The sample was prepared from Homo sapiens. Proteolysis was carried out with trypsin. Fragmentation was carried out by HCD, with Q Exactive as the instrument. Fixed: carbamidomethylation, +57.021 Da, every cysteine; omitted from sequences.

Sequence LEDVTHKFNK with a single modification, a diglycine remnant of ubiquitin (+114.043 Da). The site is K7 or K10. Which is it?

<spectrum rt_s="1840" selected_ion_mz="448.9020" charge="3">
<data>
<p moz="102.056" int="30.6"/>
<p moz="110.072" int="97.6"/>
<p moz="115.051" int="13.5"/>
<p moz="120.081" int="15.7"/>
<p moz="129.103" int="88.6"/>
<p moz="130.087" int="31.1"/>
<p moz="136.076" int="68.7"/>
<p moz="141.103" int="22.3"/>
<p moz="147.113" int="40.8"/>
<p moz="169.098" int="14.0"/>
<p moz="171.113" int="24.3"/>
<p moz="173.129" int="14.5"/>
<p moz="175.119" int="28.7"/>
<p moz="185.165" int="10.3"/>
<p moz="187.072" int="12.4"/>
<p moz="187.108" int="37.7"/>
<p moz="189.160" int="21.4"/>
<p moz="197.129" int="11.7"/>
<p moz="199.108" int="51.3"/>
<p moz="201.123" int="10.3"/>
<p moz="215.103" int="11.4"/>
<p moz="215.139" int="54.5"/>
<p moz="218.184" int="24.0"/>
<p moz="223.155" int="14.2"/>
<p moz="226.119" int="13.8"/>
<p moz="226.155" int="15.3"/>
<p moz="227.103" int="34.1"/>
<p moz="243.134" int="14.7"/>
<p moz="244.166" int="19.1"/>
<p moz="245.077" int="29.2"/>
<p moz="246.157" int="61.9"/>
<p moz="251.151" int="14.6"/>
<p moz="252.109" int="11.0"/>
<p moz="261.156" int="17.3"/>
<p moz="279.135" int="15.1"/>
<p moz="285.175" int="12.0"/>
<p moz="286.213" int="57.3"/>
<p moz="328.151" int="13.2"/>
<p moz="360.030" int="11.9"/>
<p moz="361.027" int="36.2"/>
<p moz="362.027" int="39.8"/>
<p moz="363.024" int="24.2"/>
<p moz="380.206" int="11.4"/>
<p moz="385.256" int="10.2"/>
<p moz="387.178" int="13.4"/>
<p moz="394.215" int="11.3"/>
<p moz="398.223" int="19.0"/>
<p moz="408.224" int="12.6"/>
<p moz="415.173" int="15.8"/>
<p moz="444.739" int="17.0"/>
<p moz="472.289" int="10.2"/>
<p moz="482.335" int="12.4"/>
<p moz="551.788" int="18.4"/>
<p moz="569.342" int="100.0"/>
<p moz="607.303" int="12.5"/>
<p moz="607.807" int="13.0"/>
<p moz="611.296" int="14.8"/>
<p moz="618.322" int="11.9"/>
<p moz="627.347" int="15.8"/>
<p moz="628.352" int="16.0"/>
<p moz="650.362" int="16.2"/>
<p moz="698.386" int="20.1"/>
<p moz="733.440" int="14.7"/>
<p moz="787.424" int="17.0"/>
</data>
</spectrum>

When tested against y1 at 147.113 and y3 at 408.224, the placement at K7 holds and the placement at K10 does not. K7 bears the modification, and the peptide is LEDVTHK(gg)FNK.

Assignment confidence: 99%
Fragment annotation: 102.056 is immonium E, 110.072 is immonium H, 120.081 is immonium F, 129.103 is y1-H2O, 130.087 is y1-NH3, 147.113 is y1, 215.139 is a2, 243.134 is b2, 261.156 is y2, 394.215 is y5^2, 408.224 is y3, 444.739 is y6^2, 551.788 is y8^2, 607.303 is y9-H2O^2, 607.807 is y9-H2O^2 13C, 650.362 is y4, 787.424 is y5